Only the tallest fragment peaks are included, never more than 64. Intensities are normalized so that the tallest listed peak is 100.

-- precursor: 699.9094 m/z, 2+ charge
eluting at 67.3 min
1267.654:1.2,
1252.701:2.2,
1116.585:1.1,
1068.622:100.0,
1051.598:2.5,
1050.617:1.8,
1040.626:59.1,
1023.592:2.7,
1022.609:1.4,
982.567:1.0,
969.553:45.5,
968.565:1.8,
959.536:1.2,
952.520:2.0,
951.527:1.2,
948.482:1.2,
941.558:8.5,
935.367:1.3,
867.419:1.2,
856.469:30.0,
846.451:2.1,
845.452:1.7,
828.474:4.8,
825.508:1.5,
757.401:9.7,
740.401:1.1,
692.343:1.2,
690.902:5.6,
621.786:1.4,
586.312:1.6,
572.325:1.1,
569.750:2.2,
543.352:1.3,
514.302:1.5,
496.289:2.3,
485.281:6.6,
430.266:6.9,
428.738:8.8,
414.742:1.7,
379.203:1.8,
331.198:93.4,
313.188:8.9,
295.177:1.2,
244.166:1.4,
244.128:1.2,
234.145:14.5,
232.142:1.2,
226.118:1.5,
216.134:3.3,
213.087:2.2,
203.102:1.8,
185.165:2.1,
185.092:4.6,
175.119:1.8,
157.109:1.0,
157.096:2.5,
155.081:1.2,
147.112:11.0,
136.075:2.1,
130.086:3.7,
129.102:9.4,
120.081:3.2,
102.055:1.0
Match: RPLEGFGVLVPSK
Confidence: firm
Close rivals: none close
PTMs: none | Monoisotopic mass: 1397.8031 Da | Matched intensity: 90% | Backbone bonds with an ion: 7 of 12 | Taxon: Pisum sativum
Matched peaks: y1 147.112 | y2 234.145 | y3 331.198 | y4 430.266 | y5 543.352 | b4 496.289 | b7 757.401 | b7^2 379.203 | b8 856.469 | b8^2 428.738 | b9 969.553 | b9^2 485.281 | b10 1068.622 | b12 1252.701 | y1-18 129.102 | y1-17 130.086 | y2-18 216.134 | y3-18 313.188 | b9-17 952.520 | b10-18 1050.617 | b10-17 1051.598 | a8 828.474 | a9 941.558 | a10 1040.626 | precursor-18^2 690.902 | internal-GV 157.096 | internal-PS 185.092 | E immonium 102.055 | F immonium 120.081

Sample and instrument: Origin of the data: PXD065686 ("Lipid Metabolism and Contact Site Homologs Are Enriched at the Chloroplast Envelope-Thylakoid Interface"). Taxon: Lathyrus oleraceus. Recorded for this sample: material: chloroplast membrane fraction; extract: sucrose gradient membrane fraction, in-gel tryptic digest. Cleaved with trypsin. Acquired on Orbitrap Eclipse.